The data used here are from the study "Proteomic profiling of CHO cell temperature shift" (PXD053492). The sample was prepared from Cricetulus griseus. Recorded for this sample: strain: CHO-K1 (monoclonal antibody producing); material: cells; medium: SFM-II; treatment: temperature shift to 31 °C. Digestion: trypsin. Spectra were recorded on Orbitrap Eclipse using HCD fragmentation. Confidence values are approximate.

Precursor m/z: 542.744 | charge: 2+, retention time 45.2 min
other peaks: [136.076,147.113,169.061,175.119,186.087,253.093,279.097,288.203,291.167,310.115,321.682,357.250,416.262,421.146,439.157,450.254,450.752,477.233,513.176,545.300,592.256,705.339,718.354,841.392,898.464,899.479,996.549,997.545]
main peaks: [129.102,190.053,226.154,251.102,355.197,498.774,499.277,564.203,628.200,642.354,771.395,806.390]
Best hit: DYTLDGESGK
How sure: 99%
Could also be: -
Modifications: none
Share of listed intensity explained: 28%
Bonds covered: 6 of 9
Precursor neutral mass: 1083.473 Da
Marked peaks: y1 = 147.11 | y3 = 291.17 | y5 = 477.23 | y6 = 592.26 | y7 = 705.34 | y8 = 806.39 | b2 = 279.10 | y1-H2O = 129.10 | a2 = 251.10 | imm Y = 136.08